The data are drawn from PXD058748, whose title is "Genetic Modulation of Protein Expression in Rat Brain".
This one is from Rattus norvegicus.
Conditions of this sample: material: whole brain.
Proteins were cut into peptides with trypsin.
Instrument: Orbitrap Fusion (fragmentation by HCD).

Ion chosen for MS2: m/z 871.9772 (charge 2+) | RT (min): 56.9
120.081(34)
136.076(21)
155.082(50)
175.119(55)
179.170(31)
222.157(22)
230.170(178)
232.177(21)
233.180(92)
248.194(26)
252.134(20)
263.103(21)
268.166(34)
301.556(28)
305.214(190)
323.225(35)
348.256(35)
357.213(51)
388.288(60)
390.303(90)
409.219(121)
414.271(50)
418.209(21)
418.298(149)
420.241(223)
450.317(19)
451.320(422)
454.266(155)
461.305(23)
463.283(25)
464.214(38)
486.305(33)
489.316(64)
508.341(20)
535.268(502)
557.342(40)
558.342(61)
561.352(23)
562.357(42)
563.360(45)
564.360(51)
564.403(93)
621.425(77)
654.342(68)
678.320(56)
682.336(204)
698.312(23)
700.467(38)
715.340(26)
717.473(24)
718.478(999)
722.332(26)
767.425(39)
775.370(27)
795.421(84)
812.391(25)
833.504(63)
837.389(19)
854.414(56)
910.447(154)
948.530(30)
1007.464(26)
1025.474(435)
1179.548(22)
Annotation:
451.320 → y1 +K[TMTpro]
564.403 → y2 +L
621.425 → y3 +G
718.478 → y4 +P
833.504 → y5 +D
948.530 → y6 +D
420.241 → b1 +[TMTpro]-D
535.268 → b2 +D
682.336 → b3 +F
795.421 → b4 +I
910.447 → b5 +D
1025.474 → b6 +D
1179.548 → b8 +PG
700.467 → y4-H2O
1007.464 → b6-H2O
654.342 → a3
767.425 → a4
155.082 → int PG
263.103 → int DF
268.166 → int PGL
120.081 → imm F
305.214 → intact tag
Rank 1: [TMTpro]-DDFIDDPGLK[TMTpro] (99%)
PTMs: a TMTpro tag on the N-terminus and a TMTpro tag on K10
Formula: C66[13C]14H125N13[15N]4O25
Error: +0.9 ppm
Cleavages seen: 9 of 9
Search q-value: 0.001
Protein: Polymerase (RNA) III (DNA directed) polypeptide D (Polr3d, F7EKD9)
Residues: 161-170
Organism: Rattus norvegicus
Residues the ladder does not order: none